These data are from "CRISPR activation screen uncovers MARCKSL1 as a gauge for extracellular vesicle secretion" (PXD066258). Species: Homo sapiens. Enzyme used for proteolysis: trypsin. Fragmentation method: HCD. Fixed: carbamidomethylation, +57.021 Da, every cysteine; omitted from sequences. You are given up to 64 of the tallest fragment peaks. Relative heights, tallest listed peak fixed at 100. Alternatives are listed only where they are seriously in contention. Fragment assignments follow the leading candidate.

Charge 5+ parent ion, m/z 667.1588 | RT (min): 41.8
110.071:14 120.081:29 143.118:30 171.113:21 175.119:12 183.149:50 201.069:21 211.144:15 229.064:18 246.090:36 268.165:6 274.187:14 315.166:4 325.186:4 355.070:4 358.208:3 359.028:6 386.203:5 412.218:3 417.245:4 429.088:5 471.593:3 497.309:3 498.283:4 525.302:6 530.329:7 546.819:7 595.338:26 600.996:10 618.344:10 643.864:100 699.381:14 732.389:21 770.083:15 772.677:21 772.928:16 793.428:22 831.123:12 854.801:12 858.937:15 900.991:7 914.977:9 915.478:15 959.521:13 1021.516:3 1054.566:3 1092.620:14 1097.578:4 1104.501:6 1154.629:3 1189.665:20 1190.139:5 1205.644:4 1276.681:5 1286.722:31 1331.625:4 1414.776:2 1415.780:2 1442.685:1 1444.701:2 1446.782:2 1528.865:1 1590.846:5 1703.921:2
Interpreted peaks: 175.119 y(1), 417.245 y(3), 530.329 y(4), 498.283 y(8)^2, 1092.620 y(9), 1189.665 y(10), 595.338 y(10)^2, 1286.722 y(11), 643.864 y(11)^2, 1414.776 y(12), 1097.578 y(19)^2, 793.428 y(21)^3, 831.123 y(22)^3, 854.801 y(23)^3, 246.090 b(2), 699.381 y(12)-NH3^2, 229.064 b(2)-NH3, 143.118 internal LG-CO, 171.113 internal LG, 183.149 internal PL-CO, 211.144 internal PL, 268.165 internal PLG, 315.166 internal LGSG, 325.186 internal NPL, 412.218 internal PLGSG, 525.302 internal PLGSGL, 110.071 imm(H), 120.081 imm(F), 1415.780 y(12)+i
First choice: MNPLGSGLALAISHASHFLQPPPHQSIIIER - 0.90
Theoretical neutral mass: 3330.7659 Da; Precursor error: -2.5 ppm; Share of listed intensity explained: 66%; Bond coverage: 13 of 30; Measured neutral mass: 3330.758 Da